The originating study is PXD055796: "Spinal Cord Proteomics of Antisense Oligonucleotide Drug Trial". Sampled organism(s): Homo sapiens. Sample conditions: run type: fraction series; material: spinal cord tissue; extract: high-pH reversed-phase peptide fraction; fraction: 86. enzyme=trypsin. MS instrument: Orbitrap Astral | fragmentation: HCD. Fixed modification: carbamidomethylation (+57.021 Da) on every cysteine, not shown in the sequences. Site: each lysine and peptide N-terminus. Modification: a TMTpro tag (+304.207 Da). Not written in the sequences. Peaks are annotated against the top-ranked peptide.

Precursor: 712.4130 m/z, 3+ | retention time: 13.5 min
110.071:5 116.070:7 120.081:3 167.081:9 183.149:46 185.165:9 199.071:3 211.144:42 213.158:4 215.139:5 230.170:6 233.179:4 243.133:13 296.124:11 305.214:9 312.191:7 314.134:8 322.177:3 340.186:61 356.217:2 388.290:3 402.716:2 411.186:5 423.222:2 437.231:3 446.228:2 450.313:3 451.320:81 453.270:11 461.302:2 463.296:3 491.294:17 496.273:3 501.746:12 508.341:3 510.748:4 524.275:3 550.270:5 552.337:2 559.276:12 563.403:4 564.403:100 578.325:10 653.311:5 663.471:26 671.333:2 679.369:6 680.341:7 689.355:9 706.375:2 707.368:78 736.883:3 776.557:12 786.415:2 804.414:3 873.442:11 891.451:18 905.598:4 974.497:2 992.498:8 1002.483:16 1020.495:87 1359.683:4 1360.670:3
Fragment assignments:
y1 +K	451.320
y2 +I	564.403
y3 +V	663.471
y4 +L	776.557
y5 +E	905.598
b1 +W	491.294
b2 +S	578.325
b3 +E	707.368
b4 +P	804.414
b5 +S	891.451
b6 +E	1020.495
b9 +PLE	1359.683
b3-H2O	689.355
b4-H2O	786.415
b5-H2O	873.442
b6-H2O	1002.483
a1	463.296
a3	679.369
a6	992.498
internal-PL-CO	183.149
internal-LV-CO	185.165
internal-PL	211.144
internal-LV	213.158
internal-LE-CO	215.139
internal-LE	243.133
internal-SEP-H2O	296.124
internal-SEP	314.134
internal-EPL-H2O	322.177
internal-EPL	340.186
internal-LEL	356.217
internal-PSEP	411.186
internal-PLEL	453.270
internal-PSEPL	524.275
internal-PLELV	552.337
internal-PSEPLE	653.311
cleaved tag	305.214
Plausible peptides:
- WSEPSEPLELVIK (confident, 99%)
Formula: C87[13C]14H161N17[15N]4O28 | Calculated monoisotopic mass: 2134.2171 Da | Precursor mass error: +0.0 ppm | Protein's organism: Homo sapiens | Precursor neutral mass: 2134.217 Da